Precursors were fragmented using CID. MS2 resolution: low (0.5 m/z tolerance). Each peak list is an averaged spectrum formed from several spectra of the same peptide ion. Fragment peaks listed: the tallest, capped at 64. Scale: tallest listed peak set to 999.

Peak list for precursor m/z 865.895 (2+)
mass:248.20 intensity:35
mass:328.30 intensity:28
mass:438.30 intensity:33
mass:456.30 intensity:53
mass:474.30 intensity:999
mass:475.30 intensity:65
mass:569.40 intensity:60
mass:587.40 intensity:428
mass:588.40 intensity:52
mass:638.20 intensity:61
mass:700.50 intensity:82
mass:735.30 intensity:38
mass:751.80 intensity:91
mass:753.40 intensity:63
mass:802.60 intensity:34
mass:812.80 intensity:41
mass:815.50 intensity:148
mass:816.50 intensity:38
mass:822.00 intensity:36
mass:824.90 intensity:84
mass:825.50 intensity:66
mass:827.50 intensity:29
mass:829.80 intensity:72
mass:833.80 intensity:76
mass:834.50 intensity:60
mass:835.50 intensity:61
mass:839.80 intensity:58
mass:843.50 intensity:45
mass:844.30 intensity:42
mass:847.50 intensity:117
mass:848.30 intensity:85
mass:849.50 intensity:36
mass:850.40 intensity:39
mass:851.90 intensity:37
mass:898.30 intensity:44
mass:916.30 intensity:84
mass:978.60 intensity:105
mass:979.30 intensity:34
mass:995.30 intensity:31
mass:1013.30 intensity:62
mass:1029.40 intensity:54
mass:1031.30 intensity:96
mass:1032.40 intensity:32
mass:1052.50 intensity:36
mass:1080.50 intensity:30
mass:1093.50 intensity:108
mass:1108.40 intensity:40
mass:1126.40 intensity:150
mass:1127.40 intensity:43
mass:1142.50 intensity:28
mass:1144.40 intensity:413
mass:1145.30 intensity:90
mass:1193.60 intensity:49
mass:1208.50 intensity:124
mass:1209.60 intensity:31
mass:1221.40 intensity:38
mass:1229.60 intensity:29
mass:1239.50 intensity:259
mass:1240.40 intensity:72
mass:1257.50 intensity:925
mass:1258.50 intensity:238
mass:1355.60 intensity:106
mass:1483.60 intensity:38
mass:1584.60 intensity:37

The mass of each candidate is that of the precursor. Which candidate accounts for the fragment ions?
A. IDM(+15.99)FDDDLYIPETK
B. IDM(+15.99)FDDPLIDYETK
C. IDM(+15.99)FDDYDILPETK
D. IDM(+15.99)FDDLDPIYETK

The answer is C. b and y ions that find a matching peak: 14 for A, 11 for B, 18 for C and 10 for D.

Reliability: almost certain
Fragment ions: 248.20: y2, 456.30: y4-H2O, 474.30: y4, 475.30: y4 M+1, 587.40: y5, 588.40: y5 M+1, 638.20: b5, 700.50: y6, 735.30: b6-H2O, 751.80: y12++, 815.50: y7, 816.50: y7 M+1, 898.30: b7-H2O, 916.30: b7, 978.60: y8, 1013.30: b8-H2O, 1031.30: b8, 1032.40: b8 M+1, 1093.50: y9, 1126.40: b9-H2O, 1144.40: b9, 1145.30: b9 M+1, 1208.50: y10, 1209.60: y10 M+1, 1229.60: a10, 1239.50: b10-H2O, 1240.40: b10-H2O M+1, 1257.50: b10, 1258.50: b10 M+1, 1355.60: y11, 1483.60: b12, 1584.60: b13